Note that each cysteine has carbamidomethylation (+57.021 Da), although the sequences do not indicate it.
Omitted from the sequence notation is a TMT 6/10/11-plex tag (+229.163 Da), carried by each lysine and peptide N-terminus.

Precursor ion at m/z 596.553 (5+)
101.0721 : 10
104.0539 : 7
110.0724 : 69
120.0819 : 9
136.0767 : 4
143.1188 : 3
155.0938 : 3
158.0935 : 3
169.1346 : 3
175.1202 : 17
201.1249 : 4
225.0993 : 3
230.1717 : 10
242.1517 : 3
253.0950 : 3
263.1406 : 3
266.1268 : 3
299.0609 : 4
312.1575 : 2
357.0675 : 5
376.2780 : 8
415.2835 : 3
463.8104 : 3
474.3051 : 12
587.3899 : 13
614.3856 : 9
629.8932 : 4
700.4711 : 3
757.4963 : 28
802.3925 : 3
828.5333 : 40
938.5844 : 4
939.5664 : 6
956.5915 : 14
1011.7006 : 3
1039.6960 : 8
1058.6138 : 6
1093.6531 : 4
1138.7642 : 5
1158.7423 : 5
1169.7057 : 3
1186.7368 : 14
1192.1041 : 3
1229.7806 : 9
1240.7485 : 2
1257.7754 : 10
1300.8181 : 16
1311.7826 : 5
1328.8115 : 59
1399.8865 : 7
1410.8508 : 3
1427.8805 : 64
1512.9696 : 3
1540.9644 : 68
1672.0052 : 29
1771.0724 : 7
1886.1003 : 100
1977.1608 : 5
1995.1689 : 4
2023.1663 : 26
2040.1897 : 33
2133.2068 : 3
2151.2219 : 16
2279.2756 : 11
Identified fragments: y(1) (175.12), y(4) (474.31), y(5) (587.39), y(6) (700.47), y(7) (757.50), y(8) (828.53), y(9) (956.59), y(10) (1093.65), b(3) (614.39), b(6) (1186.74), b(7) (1257.78), b(8) (1328.81), b(9) (1427.88), b(10) (1540.96), b(11) (1672.01), b(12) (1771.07), b(13) (1886.10), b(14) (2023.17), b(15) (2151.22), b(17) (2279.28), y(1)-NH3 (158.09), y(9)-H2O (938.58), y(9)-NH3 (939.57), b(6)-NH3 (1169.71), b(7)-NH3 (1240.75), b(8)-NH3 (1311.78), b(9)-NH3 (1410.85), b(15)-H2O (2133.21), a(6) (1158.74), a(7) (1229.78), a(8) (1300.82), a(9) (1399.89), a(10) (1512.97), a(14) (1995.17), LS internal (201.12), DH-CO internal (225.10), AAV internal (242.15), DH internal (253.10), HQ internal (266.13), Imm-Q (101.07), Imm-M (104.05), Imm-H (110.07), cleaved tag (230.17)
Best candidate: RLDKSQAAVLMVDHQAGLLSLVR
Posterior probability: 99%
Lower-ranked matches: nothing close
Formula: C125[13C]8H230N36[15N]2O36S | Calculated monoisotopic mass: 2977.7265 Da | Matched intensity: 86% | Backbone bonds with an ion: 16 of 22 | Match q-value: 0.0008 | Order not shown by the fragments: R1-D3, K4-Q6, S20-V22

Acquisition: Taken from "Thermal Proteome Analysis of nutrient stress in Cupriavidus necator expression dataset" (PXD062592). Material from Cupriavidus necator H16 was analysed. Experimental condition: strain: H16; material: cells. Protease for the digest: trypsin. For these measurements the instrument was Q Exactive. These are deconvoluted peaks, so an ion of higher charge, the precursor included, can appear at its 1+ m/z.